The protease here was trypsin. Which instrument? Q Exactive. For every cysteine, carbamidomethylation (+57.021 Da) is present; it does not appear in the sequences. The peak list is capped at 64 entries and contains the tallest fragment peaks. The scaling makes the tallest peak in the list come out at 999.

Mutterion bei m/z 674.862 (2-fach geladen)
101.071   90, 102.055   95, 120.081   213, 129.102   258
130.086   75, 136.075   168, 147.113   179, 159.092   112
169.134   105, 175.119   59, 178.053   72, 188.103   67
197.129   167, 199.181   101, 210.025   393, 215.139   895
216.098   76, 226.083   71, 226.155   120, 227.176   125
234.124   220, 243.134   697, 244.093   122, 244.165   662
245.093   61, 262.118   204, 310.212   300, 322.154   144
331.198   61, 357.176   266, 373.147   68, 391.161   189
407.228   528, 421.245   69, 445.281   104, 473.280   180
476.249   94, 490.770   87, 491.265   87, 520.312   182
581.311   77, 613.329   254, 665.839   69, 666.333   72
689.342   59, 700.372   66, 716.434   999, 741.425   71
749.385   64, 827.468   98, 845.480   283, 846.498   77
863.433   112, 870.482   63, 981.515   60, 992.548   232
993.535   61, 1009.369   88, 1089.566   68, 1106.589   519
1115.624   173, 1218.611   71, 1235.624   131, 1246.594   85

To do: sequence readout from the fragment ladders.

The precursor ion at m/z 674.862 carries charge 2+, so its neutral mass is 1347.709 Da.

y ions: C-terminus first, starting mass water plus a proton (19.018):
y1 147.113: +128.095 = K
y2 244.165: +97.052 = P
y3 407.228: +163.063 = Y
y4 520.312: +113.084 = L/I
y6 716.434: +196.122 = perhaps P + V (order unknown)
y7 845.480: +129.046 = E
y8 992.548: +147.068 = F
y9 1106.589: +114.041 = N
y10 1235.624: +129.035 = E
The gap from the last y ion to the whole peptide (MH+) is 113.09, which corresponds to L/I

We read the b series from the N-terminus, starting from a proton (1.007):
b2 243.134: +242.127 = perhaps E + L/I, or K + N (order unknown)
b3 357.176: +114.042 = N

Sequence with mass gaps: LENFE(196.122 Da)LYPK. L stands for leucine or isoleucine, which have the same mass.

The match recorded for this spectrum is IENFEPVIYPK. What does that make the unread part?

- PV: calculated 196.121, observed 196.122
Total: 1347.707 Da calculated, 1347.709 Da from the precursor.

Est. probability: 99%
Fragment matches: y1 147.113, y2 244.165, y3 407.228, y4 520.312, y6 716.434, y7 845.480, y8 992.548, y9 1106.589, y10 1235.624, b2 243.134, b3 357.176, y1-18 129.102, y1-17 130.086, y2-18 226.155, y7-18 827.468, y9-17 1089.566, y10-17 1218.611, a2 215.139, PV-28 internal 169.134, PV internal 197.129, EN-28 internal 216.098, EN-18 internal 226.083, NF-28 internal 234.124, EN internal 244.093, NF internal 262.118, PVI internal 310.212, ENF-18 internal 373.147, ENF internal 391.161, imm. E 102.055, imm. F 120.081, imm. Y 136.075